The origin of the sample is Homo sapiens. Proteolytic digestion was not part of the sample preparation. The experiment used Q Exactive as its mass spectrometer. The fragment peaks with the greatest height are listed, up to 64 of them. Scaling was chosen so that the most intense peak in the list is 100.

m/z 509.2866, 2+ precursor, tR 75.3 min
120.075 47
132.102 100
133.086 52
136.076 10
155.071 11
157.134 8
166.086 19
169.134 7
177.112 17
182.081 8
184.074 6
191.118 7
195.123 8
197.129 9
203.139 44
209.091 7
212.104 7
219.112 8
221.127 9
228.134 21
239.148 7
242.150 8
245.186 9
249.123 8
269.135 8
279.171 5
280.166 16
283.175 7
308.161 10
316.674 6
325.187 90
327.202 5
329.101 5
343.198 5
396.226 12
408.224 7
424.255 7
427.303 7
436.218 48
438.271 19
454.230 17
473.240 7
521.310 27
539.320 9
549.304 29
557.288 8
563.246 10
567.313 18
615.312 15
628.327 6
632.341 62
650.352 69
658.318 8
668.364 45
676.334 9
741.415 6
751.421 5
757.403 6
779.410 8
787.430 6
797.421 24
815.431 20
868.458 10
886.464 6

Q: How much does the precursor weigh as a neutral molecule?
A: By the relation M = (m/z − 1.00728) × 2, M is 1016.559 Da.

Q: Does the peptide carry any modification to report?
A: No, none.

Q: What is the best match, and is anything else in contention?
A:
#1 EPVQLTFAL: high

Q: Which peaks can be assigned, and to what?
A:
132.102  y1
203.139  y2
209.091  b2-H2O
308.161  b3-H2O
325.187  internal PVQ
343.198  internal QLT
436.218  b4-H2O
438.271  internal PVQL
454.230  b4
539.320  a5
549.304  b5-H2O
567.313  b5
650.352  b6-H2O
668.364  b6
787.430  a7
797.421  b7-H2O
815.431  b7
868.458  b8-H2O
886.464  b8

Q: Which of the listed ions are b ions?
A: b4, b5, b6, b7 and b8.

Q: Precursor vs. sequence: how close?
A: The calculated m/z equals 509.2844; accordingly, the error equals +4.3 ppm.

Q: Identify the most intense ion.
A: m/z 132.102 is labelled y1, which refers to the last residue (L), charge 1+.